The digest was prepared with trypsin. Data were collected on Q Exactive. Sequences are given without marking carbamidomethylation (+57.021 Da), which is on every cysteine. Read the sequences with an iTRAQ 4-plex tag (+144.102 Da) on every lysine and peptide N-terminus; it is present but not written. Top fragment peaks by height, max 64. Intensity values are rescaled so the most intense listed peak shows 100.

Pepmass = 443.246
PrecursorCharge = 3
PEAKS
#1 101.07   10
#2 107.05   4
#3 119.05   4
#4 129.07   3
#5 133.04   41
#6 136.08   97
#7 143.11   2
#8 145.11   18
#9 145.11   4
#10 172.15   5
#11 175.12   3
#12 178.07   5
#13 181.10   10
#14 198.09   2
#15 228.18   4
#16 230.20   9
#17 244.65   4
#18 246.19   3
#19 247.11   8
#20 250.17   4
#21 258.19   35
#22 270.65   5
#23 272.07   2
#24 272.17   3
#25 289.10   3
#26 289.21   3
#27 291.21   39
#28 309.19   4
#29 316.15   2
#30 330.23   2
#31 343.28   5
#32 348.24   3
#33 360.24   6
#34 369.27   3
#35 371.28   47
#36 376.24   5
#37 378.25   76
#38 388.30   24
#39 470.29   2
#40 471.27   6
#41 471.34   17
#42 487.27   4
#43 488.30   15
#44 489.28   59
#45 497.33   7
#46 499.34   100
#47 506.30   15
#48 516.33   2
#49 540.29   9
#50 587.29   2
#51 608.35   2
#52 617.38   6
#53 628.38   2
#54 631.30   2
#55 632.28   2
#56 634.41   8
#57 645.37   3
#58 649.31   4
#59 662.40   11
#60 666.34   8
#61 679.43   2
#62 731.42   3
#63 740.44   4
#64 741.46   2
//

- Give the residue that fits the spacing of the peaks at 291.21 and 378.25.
  A difference of 87.04 is observed; it matches serine (S), residue mass 87.03.

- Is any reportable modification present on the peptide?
  No, there is none to report.

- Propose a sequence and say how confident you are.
  LIQYCQSK
How sure: very high

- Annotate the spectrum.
  imm Q (101.07), imm C(cam) (133.04), imm Y (136.08), cleaved tag (145.11), a(1) (230.20), y(3)-H2O^2 (244.65), b(1) (258.19), int CQ (289.10), y(1) (291.21), a(2) (343.28), y(2)-H2O (360.24), b(2) (371.28), y(2) (378.25), a(3) (471.34), y(3)-H2O (488.30), y(3)-NH3 (489.28), b(3) (499.34), y(3) (506.30), a(4) (634.41), b(4)-NH3 (645.37), y(4)-NH3 (649.31), b(4) (662.40), y(4) (666.34)

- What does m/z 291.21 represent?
  m/z 291.21: y(1), the last residue (K), charge 1+.